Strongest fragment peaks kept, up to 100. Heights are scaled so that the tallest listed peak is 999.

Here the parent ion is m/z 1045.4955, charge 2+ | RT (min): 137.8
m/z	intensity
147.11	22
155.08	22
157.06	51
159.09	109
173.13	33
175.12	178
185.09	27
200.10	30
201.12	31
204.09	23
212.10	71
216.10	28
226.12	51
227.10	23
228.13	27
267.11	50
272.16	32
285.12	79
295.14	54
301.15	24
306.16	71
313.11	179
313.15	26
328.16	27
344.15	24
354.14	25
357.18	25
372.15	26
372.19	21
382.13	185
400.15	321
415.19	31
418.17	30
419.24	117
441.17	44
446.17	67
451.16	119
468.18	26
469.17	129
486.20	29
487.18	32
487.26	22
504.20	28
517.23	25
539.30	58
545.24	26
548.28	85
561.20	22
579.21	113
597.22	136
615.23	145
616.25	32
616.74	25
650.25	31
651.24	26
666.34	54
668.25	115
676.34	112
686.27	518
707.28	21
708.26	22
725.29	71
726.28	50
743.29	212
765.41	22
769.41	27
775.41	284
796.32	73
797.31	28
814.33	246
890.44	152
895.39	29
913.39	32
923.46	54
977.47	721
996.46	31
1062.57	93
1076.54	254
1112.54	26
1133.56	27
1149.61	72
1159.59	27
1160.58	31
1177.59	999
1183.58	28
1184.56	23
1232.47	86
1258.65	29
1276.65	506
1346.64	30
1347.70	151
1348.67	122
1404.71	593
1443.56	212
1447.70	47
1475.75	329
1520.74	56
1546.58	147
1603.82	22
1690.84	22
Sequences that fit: {"(-17.03)-QSGGSSQAGAVTVSDVQELMR": "confident"}
Molecular formula: C84H140N26O34S; Precursor mass error: +0.9 ppm; Matched intensity: 73%; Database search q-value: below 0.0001; From protein: 26S proteasome non-ATPase regulatory subunit 9 (PSMD9, G7N617); Observed mass: 2088.976 Da
Ions assigned: 175.12 y1, 306.16 y2, 419.24 y3, 548.28 y4, 676.34 y5, 775.41 y6, 890.44 y7, 977.47 y8, 1076.54 y9, 1177.59 y10, 1276.65 y11, 1347.70 y12, 1404.71 y13, 1475.75 y14, 1603.82 y15, 1690.84 y16, 313.11 b4, 400.15 b5, 487.18 b6, 615.23 b7, 686.27 b8, 743.29 b9, 814.33 b10, 913.39 b11, 1258.65 y11-H2O, 382.13 b5-H2O, 469.17 b6-H2O, 597.22 b7-H2O, 668.25 b8-H2O, 725.29 b9-H2O, 796.32 b10-H2O, 797.31 b10-NH3, 895.39 b11-H2O, 285.12 a4, 372.15 a5, 173.13 internal VT-CO, 200.10 internal QA, 201.12 internal VT, 216.10 internal SQ, 228.13 internal VQ, 272.16 internal AVT, 328.16 internal QAGA, 357.18 internal VQE

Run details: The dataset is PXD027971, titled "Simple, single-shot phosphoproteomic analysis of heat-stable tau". The study covers Macaca mulatta and Rattus norvegicus. Sample details: material: dorsolateral prefrontal cortex; time: 25.3 years of age; age group: aged; extract: heat-stable fraction, total lysate (unenriched). The protease here was trypsin. Acquired on Q Exactive.